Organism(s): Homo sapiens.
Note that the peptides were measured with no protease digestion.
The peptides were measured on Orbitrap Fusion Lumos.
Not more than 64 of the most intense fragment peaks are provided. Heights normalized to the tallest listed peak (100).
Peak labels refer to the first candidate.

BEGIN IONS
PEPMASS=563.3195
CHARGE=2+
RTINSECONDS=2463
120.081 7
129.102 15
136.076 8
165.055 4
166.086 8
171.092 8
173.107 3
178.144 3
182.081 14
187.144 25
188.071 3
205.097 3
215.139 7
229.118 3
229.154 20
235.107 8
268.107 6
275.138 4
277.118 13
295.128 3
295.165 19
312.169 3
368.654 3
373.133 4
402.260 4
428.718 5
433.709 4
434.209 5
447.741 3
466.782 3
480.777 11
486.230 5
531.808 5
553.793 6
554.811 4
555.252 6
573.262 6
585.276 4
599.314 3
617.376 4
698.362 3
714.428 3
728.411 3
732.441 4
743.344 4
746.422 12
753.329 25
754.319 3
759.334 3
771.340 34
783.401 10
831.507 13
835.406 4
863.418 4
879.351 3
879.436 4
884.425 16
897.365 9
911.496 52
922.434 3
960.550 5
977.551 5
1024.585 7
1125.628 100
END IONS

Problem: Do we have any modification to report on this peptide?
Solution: No, there is none to report.

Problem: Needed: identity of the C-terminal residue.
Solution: F, phenylalanine.

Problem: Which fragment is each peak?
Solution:
y1 +F	166.086
y2 +E	295.128
y6	783.401
y7 +K	911.496
y8 +L	1024.585
b2 +TL	215.139
b6	732.441
b7 +V	831.507
b8 +E	960.550
b8(2+)	480.777
y2-H2O	277.118
y7-NH3(2+)	447.741
b6-H2O	714.428
a2	187.144
prec-NH3(2+)	554.811
prec	1125.628
imm F	120.081

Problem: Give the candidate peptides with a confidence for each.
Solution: TLKNKFVEF (confidence 99%)

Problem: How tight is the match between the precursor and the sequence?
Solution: The m/z should be 563.3188 in theory, so the error is +1.3 ppm.

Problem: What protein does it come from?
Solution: LIM and senescent cell antigen-like-containing domain protein 1 (LIMS1, P48059), residues 286 to 294; the same sequence is also encoded elsewhere (other genes: 1).

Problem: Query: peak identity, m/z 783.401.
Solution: You are looking at y6 at m/z 783.401, which corresponds to the last 6 residues (NKFVEF), charge 1+.

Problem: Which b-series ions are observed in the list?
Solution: b2, b6, b7 and b8.